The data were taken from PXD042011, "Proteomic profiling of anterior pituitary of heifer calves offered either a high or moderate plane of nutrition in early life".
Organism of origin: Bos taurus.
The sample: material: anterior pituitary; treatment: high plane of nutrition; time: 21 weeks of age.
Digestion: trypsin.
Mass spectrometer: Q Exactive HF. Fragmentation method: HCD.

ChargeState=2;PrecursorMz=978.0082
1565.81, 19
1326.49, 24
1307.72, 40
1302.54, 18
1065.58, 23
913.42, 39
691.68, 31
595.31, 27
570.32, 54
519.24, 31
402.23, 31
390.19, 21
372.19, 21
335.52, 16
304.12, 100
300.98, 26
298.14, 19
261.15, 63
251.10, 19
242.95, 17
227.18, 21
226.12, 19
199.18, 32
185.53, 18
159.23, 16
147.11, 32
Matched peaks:
ion	m/z
y1 +K	147.11
y2 +N	261.15
y3 +E	390.19
y4 +E	519.24
b3 +GAP	226.12
b13	1307.72
b15 +EE	1565.81
y3-H2O	372.19
Call: GAPDAILSRAIEIEEENK (confidence 90%)
Modified residues: none
Formula: C83H139N23O31
Theoretical neutral mass: 1954.0007 Da
Share of listed intensity explained: 32%
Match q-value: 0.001
Neutral mass: 1954.002 Da
Residues the ladder does not order: G1-P3, D4-I13